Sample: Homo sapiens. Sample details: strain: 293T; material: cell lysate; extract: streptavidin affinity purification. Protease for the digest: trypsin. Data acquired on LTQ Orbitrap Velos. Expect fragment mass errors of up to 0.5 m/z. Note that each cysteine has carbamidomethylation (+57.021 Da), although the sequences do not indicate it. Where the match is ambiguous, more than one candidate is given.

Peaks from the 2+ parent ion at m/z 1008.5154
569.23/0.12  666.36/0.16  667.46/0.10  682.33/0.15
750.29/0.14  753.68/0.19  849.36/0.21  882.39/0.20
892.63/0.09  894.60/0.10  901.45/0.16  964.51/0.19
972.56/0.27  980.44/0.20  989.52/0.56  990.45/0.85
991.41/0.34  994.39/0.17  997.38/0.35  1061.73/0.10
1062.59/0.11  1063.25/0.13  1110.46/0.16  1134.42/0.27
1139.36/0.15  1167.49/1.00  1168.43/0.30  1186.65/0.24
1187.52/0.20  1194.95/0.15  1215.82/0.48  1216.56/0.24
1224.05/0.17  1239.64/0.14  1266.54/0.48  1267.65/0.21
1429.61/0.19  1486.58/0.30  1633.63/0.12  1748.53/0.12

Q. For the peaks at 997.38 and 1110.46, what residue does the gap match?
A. The gap is 113.08, which matches leucine or isoleucine (L/I), residue mass 113.08.

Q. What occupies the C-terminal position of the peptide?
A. R = arginine.

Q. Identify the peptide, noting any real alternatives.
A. APVDFGYVGIDSILEQMR[Label:13C(6)]
ID confidence: very strong, 99%

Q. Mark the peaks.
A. 682.33 [y5] | 882.39 [y7] | 997.38 [y8] | 1110.46 [y9] | 1167.49 [y10] | 1266.54 [y11] | 1429.61 [y12] | 1486.58 [y13] | 1633.63 [y14] | 750.29 [b7] | 849.36 [b8] | 1134.42 [b11] | 980.44 [y8-NH3] | 569.23 [y4 or b6-H2O] | 1168.43 [y10 M+1] | 1267.65 [y11 M+1]